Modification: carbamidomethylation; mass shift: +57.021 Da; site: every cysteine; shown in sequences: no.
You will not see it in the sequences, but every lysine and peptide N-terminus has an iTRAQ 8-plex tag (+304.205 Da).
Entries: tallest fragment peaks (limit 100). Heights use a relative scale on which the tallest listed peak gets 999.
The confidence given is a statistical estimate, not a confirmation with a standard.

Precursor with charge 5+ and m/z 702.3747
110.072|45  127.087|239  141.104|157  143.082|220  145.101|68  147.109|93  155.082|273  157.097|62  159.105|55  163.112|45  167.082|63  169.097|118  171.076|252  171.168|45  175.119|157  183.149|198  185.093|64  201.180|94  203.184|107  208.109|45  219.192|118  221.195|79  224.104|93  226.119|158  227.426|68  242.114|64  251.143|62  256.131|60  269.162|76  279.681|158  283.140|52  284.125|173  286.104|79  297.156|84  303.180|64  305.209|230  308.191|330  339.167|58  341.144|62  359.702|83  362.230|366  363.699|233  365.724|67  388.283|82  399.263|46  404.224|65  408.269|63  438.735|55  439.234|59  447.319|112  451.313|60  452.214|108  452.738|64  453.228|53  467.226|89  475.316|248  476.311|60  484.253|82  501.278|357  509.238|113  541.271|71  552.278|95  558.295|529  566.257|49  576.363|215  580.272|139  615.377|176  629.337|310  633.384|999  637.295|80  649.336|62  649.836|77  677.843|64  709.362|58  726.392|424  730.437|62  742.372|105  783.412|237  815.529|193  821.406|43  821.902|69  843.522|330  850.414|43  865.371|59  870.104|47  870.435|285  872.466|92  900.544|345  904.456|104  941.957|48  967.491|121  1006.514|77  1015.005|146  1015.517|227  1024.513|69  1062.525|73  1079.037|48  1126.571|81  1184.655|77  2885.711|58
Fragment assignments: GP-CO internal = 127.087 | GP[Oxidation]-CO internal = 143.082 | GP internal = 155.082 | AP[Oxidation]-CO internal = 157.097 | PA internal = 169.097 | GP[Oxidation] internal = 171.076 | y1 = 175.119 | AP[Oxidation] internal = 185.093 | GPA internal = 226.119 | GAP[Oxidation] internal = 242.114 | y5++ = 251.143 | GPAG internal = 283.140 | GP[Oxidation]P[Oxidation] internal = 284.125 | P[Oxidation]GD internal = 286.104 | PAGA internal = 297.156 | y3 = 303.180 | P[Oxidation]GPA internal = 339.167 | GP[Oxidation]P[Oxidation]G internal = 341.144 | b1 = 362.230 | y8++ = 363.699 | y4 = 404.224 | a2 = 447.319 | P[Oxidation]P[Oxidation]GPA internal = 452.214 | P[Oxidation]GPAGA internal = 467.226 | b2 = 475.316 | y11++ = 484.253 | y5 = 501.278 | P[Oxidation]P[Oxidation]GPAG internal = 509.238 | y6-NH3 = 541.271 | y6 = 558.295 | b3 = 576.363 | b4-H2O = 615.377 | y7 = 629.337 | b4 = 633.384 | y8-NH3 = 709.362 | y8 = 726.392 | b5 = 730.437 | y9 = 783.412 | a6 = 815.529 | b6 = 843.522 | y26+++ = 870.104 | y10 = 870.435 | y16++ = 872.466 | b7 = 900.544 | y11 = 967.491 | y12-H2O = 1006.514 | y19++ = 1015.005 | y12 = 1024.513 | y21++ = 1079.037
Candidates: {"GLTGPIGP[Oxidation]P[Oxidation]GPAGAP[Oxidation]GDKGETGPSGPAGPTGAR": 0.35, "GLTGPIGPP[Oxidation]GP[Oxidation]AGAP[Oxidation]GDKGETGPSGPAGPTGAR": 0.35}
These differ only in where the modification sits.
Neutral mass: 3506.837 Da

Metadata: In terms of species, the sample is from Capra hircus. The sample: strain: Anhui white goat; material: ovary; itraq mix: prepubertal and pubertal ovaries. The peptides result from digestion with trypsin. Tandem mass spectra were obtained on Q Exactive HF.